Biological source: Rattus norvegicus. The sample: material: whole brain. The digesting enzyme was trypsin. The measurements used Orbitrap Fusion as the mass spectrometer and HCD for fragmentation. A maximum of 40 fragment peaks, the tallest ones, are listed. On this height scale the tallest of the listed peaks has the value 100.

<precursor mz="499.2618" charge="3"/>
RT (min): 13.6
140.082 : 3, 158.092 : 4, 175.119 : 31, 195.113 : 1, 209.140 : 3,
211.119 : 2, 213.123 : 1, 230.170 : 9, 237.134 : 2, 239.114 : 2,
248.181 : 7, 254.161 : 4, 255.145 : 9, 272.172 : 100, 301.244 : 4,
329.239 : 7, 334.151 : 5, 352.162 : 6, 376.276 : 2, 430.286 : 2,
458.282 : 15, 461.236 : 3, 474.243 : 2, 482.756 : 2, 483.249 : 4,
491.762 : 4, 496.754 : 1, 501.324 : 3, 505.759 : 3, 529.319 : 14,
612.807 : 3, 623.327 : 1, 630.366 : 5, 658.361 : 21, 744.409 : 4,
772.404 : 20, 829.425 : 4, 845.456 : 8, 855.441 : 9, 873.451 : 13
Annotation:
175.119	y1 +R
272.172	y2 +P
623.327	y5 +HVD
329.239	b1 +(+229.16)-V
458.282	b2 +E
529.319	b3 +A
658.361	b4 +E
772.404	b5 +N
873.451	b6 +T
505.759	b7++ +H
612.807	b9++ +VD
158.092	y1-NH3
254.161	y2-H2O
255.145	y2-NH3
855.441	b6-H2O
496.754	b7-H2O++
301.244	a1
430.286	a2
501.324	a3
630.366	a4
744.409	a5
845.456	a6
209.140	int. HV-CO
211.119	int. TH-CO
237.134	int. HV
239.114	int. TH
352.162	int. HVD
230.170	intact tag
Interpretation: (+229.16)-VEAENTHVDPR (confidence 99%)
Calculated mass: 1494.7630 Da
Precursor mass error: +0.4 ppm
Explained intensity: 89%
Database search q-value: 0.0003
Protein's organism: Rattus norvegicus
Order not shown by the fragments: V8-D9